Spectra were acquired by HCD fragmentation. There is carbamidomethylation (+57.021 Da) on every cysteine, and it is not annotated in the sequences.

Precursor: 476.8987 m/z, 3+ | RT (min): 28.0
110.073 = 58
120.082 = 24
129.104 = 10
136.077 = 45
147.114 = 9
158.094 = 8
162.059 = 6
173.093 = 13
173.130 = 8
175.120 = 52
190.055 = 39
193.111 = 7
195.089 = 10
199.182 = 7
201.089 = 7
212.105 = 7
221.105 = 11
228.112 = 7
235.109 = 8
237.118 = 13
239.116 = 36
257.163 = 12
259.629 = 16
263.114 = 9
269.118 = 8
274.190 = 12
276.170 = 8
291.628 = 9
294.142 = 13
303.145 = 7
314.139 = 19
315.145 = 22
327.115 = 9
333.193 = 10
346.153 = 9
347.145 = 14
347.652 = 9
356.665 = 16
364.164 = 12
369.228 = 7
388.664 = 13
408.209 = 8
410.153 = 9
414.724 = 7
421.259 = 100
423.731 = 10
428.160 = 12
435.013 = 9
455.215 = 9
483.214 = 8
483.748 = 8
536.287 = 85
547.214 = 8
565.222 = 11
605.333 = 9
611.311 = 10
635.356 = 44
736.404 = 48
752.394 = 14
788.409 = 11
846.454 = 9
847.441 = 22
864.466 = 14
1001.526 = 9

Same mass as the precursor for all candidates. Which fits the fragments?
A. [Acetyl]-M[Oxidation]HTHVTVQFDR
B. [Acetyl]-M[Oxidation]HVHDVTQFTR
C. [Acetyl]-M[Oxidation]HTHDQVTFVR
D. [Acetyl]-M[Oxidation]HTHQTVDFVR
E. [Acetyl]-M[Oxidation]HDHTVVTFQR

[Acetyl]-M[Oxidation]HTHQTVDFVR, option D. Totals of matched b and y ions: 7 for A, 4 for B, 9 for C, 13 for D and 3 for E.

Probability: 99%
Fragment ions: y3 (421.259), y4 (536.287), Imm-H (110.073), y1 (175.120), y6 (736.404), y5 (635.356), b1 (190.055), internal HT (239.116), Imm-F (120.082), y7-NH3 (847.441), y7 (864.466), b5^2+ (347.145), b6-H2O^2+ (388.664), b3-CH4SO (364.164), y2 (274.190), y2-NH3 (257.163), b3 (428.160), b4 (565.222), internal HT-H2O (221.105), y7-H2O^2+ (423.731), y10-H2O^2+ (611.311), b2 (327.115), b3-H2O (410.153), y8 (1001.526), b2-CH4SO (263.114), y7-H2O (846.454), y1-NH3 (158.094), b4-H2O (547.214), a1 (162.059)